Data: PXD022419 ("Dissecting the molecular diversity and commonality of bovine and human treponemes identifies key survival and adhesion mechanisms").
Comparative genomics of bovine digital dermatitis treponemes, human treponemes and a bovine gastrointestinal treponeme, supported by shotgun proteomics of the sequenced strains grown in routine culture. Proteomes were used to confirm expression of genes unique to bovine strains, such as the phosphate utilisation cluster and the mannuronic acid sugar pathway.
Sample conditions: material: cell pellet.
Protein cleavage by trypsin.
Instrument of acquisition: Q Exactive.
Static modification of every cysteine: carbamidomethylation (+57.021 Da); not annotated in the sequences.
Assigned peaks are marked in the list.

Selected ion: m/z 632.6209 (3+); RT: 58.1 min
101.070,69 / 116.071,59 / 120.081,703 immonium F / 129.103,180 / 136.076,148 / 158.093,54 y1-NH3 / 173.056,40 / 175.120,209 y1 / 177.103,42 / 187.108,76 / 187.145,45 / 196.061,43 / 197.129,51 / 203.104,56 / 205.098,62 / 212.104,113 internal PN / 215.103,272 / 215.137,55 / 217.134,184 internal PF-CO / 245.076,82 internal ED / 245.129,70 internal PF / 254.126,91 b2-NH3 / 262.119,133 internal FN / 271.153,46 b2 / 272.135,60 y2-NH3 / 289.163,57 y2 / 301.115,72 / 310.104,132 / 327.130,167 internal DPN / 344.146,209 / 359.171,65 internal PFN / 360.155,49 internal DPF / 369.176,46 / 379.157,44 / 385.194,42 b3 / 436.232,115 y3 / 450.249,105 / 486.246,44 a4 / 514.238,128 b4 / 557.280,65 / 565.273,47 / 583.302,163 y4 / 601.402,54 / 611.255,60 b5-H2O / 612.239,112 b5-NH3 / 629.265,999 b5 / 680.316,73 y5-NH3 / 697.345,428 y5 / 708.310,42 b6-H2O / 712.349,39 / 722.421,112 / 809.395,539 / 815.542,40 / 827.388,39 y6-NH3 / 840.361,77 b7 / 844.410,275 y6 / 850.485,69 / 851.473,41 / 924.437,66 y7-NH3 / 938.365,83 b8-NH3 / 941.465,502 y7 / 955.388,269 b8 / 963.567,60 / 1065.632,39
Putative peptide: NRNEDPNDPFNFFNR
Probability correct: 99%
Alternative assignments: none in contention
Mods: none
Elemental formula: C82H114N26O27
Intensity explained: 66%
Backbone bonds with an ion: 12 of 14
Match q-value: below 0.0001
Protein match: ATP-dependent zinc metalloprotease FtsH (ftsH, A0A0B7GPU4)
Precursor neutral mass: 1894.841 Da
Residues whose order the peaks leave open: N1-R2, P6-N7
Probable co-eluting peptide: VDEIPFDFQR [z=2] - 215.10: b2; 344.15: b3; 450.25: y3; 565.27: y4; 809.40: y6